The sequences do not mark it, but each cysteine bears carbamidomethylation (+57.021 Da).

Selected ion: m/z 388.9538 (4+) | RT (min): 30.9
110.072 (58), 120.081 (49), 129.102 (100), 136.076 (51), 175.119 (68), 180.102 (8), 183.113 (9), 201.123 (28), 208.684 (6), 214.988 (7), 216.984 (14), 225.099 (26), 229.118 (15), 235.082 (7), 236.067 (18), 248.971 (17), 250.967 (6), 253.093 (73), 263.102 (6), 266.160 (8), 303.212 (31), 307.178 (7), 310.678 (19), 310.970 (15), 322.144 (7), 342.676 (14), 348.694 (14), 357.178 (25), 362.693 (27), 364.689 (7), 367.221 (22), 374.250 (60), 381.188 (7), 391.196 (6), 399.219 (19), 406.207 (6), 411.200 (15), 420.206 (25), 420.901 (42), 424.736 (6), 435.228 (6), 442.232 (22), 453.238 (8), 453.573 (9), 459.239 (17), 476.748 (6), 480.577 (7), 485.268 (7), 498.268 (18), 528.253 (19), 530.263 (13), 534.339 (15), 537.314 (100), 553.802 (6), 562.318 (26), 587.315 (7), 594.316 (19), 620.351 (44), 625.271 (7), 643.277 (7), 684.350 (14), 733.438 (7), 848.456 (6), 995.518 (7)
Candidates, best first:
1) LDHKFDLM(ox)YAKR - 99%
Mods: oxidation on M8
Chemical formula: C70H109N19O19S
Matched intensity: 64%
Bonds covered: 10 of 11
Residues whose order the peaks leave open: F5-D6
Matched peaks: 110.07 = imm H | 120.08 = imm F | 136.08 = imm Y | 175.12 = y(1) | 201.12 = a(2) | 225.10 = int DH-CO | 229.12 = b(2) | 253.09 = int DH | 263.10 = int FD | 266.16 = int HK | 303.21 = y(2) | 310.68 = y(5)-CH4SO²⁺ | 342.68 = y(5)²⁺ | 367.22 = y(6)-CH4SO²⁺ | 374.25 = y(3) | 381.19 = int DHK | 391.20 = int KFD | 399.22 = y(6)²⁺ | 435.23 = b(7)²⁺ | 442.23 = y(10)³⁺ | 480.58 = y(11)³⁺ | 498.27 = y(8)-CH4SO²⁺ | 528.25 = int DHKF | 530.26 = y(8)²⁺ | 537.31 = y(4) | 562.32 = y(9)-CH4SO²⁺ | 594.32 = y(9)²⁺ | 620.35 = y(5)-CH4SO | 684.35 = y(5) | 733.44 = y(6)-CH4SO | 848.46 = y(7)-CH4SO

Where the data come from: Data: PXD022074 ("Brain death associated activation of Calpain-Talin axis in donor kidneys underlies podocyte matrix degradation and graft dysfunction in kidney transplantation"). This one is from Homo sapiens. The sample: run type: fraction series; material: kidney cortex biopsy, pooled; fraction: gel slice 13. Protein cleavage by trypsin. Run on Q Exactive HF.